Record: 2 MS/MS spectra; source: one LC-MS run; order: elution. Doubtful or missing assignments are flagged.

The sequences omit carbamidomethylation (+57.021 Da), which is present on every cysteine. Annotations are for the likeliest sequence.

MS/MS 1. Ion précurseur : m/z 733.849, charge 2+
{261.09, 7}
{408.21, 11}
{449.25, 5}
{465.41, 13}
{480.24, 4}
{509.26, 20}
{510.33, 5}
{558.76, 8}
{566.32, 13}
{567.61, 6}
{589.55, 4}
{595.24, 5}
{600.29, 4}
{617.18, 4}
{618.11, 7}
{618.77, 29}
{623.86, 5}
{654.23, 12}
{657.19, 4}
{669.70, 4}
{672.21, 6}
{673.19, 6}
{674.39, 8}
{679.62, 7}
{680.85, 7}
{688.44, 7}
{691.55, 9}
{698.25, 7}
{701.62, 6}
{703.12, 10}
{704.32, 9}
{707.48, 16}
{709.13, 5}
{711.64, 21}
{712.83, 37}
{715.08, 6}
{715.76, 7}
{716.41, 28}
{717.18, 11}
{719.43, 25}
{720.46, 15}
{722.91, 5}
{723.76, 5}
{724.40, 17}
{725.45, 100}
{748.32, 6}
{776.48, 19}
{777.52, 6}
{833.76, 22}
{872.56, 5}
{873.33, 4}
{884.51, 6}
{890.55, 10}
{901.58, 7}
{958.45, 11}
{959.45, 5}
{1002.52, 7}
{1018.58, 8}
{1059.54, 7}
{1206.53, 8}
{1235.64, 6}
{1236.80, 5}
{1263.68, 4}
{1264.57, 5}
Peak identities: no assignments
Top candidate: no reliable match

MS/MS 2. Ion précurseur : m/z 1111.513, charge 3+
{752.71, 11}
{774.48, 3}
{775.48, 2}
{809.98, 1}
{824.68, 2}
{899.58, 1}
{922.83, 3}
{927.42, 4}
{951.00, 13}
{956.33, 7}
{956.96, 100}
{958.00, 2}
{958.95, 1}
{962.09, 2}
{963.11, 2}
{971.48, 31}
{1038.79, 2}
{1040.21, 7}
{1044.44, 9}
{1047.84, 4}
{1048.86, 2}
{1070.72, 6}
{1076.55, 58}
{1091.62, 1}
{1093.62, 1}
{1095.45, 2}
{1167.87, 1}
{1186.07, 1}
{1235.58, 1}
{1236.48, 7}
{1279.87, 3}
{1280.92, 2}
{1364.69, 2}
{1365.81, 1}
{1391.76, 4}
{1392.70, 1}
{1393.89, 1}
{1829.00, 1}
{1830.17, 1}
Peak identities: 774.48 = y7, 752.71 = y14^2+, 922.83 = y17^2+ +PKD, 971.48 = y18^2+ +P, 956.96 = y26^3+, 1391.76 = b12, 1279.87 = b23^2+, 1236.48 = b11-H2O, 775.48 = y7 isotope, 1392.70 = b12 isotope
Top candidate: SDFDPGQDTYQHPPKDSSGQRVDVSPTSQR at M+1
ID confidence: 0.75
Also possible: SDFDPGQDTYQHPPKDSSGQ[Deamidated]RVDVSPTSQR 0.05
A deamidated peptide is hard to tell from a heavier isotope of the unmodified one.
Species: Mus musculus

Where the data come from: Sample species: Mus musculus. Enzyme used for proteolysis: trypsin. Spectra from LTQ Orbitrap Elite, fragmentation method CID. The fragment scans are low resolution (about ±0.5 m/z).